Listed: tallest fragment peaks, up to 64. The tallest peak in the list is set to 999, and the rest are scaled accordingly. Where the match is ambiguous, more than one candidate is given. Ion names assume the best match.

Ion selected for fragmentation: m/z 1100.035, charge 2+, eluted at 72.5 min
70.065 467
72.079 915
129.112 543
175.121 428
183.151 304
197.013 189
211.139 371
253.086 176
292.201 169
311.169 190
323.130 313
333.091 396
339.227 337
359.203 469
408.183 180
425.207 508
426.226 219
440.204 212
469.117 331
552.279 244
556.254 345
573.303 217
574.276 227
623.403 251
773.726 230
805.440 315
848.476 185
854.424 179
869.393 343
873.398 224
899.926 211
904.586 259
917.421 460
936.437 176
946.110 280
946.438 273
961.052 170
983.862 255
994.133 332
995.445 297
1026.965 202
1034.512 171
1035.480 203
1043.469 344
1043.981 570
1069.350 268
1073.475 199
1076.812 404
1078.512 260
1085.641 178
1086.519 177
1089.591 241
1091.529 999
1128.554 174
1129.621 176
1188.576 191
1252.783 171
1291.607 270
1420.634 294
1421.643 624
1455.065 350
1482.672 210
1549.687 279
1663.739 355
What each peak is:
m/z 175.121: y1
m/z 426.226: y3
m/z 1420.634: y11
m/z 1128.554: b11
m/z 1291.607: b12
m/z 556.254: y4-NH3
m/z 936.437: y16-H2O++
m/z 292.201: b3-H2O
m/z 848.476: b9-H2O
m/z 183.151: a2
m/z 1091.529: p-NH3++
m/z 70.065: immonium P
m/z 72.079: immonium V
Best match: IPVGGNLQSFDYTAYFHNR (90%)
Molecular formula: C101H143N27O29 | Theoretical neutral mass: 2198.0545 Da | Precursor neutral mass: 2198.055 Da

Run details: Derived from Morus alba. Sample conditions: material: suspension culture cells; extract: total protein, phenol extraction, tryptic digest; time: 24 h. enzyme=trypsin. Instrument: 6550 iFunnel Q-TOF LC/MS; fragmentation: CID.